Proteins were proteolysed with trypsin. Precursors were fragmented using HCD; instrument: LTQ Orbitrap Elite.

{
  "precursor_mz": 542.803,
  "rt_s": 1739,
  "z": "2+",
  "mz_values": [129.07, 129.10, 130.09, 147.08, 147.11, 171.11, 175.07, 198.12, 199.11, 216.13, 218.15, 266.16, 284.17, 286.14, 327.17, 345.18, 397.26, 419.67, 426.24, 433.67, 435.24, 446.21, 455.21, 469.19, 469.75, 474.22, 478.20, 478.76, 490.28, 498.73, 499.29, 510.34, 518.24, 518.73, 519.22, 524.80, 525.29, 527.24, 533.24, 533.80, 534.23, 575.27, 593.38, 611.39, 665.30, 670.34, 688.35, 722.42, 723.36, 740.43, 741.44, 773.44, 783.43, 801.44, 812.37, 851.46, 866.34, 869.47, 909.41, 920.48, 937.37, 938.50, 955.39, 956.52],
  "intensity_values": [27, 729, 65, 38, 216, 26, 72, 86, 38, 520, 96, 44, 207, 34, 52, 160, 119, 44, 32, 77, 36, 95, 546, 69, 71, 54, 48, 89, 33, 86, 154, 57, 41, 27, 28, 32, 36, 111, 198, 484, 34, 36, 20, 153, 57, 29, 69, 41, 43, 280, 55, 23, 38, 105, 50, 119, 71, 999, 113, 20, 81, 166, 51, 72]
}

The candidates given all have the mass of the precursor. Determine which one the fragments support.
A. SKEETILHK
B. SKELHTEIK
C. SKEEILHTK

SKEETILHK, choice A.

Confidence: 0.99
Peak annotations:
| m/z | ion |
|---|---|
| 129.10 | y1-H2O |
| 130.09 | y1-NH3 |
| 147.11 | y1 |
| 198.12 | b2-H2O |
| 199.11 | b2-NH3 |
| 216.13 | b2 |
| 266.16 | y2-H2O |
| 284.17 | y2 |
| 327.17 | b3-H2O |
| 345.18 | b3 |
| 397.26 | y3 |
| 426.24 | y7-H2O^2+ |
| 435.24 | y7^2+ |
| 469.75 | b8^2+ |
| 474.22 | b4 |
| 490.28 | y8-H2O^2+ |
| 499.29 | y8^2+ |
| 510.34 | y4 |
| 533.80 | precursor-H2O^2+ |
| 575.27 | b5 |
| 593.38 | y5-H2O |
| 611.39 | y5 |
| 670.34 | b6-H2O |
| 688.35 | b6 |
| 722.42 | y6-H2O |
| 740.43 | y6 |
| 773.44 | a7 |
| 783.43 | b7-H2O |
| 801.44 | b7 |
| 851.46 | y7-H2O |
| 869.47 | y7 |
| 920.48 | b8-H2O |